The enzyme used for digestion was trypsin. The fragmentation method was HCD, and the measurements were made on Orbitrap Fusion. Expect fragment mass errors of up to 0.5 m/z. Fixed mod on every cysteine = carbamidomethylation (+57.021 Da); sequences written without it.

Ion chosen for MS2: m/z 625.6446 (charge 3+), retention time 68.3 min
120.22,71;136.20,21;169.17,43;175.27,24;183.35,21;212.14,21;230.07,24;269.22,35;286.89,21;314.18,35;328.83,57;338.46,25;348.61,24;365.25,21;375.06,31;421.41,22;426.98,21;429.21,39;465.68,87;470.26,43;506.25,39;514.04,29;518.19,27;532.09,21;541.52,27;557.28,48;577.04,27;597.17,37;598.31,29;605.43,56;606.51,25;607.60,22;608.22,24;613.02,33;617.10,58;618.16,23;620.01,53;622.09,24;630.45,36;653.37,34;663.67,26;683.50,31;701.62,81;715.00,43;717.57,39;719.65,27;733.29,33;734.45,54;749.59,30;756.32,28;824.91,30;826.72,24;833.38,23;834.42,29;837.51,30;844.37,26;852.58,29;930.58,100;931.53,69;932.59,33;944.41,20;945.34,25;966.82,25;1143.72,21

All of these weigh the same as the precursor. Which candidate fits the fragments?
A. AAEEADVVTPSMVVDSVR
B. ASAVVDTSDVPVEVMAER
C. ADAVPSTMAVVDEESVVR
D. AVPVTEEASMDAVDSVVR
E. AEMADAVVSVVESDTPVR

B fits best.

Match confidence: 0.99
Peak labels: 175.27 = y(1); 212.14 = b(3)-H2O; 230.07 = b(3); 506.25 = y(4); 605.43 = y(5); 606.51 = y(5) isotope; 620.01 = precursor-H2O+++; 734.45 = y(6); 833.38 = y(7); 930.58 = y(8); 931.53 = y(8) isotope